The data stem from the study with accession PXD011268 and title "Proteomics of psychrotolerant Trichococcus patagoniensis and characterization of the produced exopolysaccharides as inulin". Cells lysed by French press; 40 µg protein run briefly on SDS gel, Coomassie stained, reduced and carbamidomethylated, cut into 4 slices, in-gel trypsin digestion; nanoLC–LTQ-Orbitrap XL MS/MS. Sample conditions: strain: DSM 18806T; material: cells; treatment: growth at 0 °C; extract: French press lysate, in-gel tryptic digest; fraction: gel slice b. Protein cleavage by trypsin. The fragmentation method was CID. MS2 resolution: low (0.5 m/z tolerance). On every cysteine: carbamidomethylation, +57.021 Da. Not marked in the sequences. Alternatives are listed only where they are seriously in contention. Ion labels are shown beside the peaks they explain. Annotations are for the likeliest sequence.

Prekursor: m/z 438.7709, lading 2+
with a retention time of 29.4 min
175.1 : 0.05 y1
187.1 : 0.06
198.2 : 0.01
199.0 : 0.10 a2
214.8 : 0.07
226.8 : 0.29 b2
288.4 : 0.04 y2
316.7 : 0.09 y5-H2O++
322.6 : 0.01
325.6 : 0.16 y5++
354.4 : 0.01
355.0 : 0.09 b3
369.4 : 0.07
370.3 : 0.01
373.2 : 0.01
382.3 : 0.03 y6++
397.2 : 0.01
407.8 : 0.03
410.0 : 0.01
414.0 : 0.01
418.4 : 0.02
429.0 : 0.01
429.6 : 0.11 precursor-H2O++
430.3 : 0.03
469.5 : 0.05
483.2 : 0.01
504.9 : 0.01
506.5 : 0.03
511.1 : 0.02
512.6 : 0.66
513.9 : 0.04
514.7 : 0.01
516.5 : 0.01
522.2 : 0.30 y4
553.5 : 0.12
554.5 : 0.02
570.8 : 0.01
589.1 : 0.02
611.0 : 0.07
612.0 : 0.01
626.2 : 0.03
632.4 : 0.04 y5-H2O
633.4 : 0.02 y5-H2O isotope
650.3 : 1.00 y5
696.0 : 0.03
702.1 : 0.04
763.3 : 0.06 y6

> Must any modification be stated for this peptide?
Negative.

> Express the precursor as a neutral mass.
875.527 Da, where the mass equals 2 times (m/z − 1.00728).

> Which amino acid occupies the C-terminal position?
Arginine (R).

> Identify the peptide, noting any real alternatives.
- ILQSFIR (0.98)

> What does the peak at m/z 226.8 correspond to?
The signal at m/z 226.8 is annotated b2: the first 2 residues (IL), charge 1+.

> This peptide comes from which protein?
ATP-dependent RNA helicase DbpA (dbpA, A0A2T5IB93), residues 218 to 224.

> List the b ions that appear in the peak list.
b2 and b3.

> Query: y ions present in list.
y1, y2, y4, y5 and y6.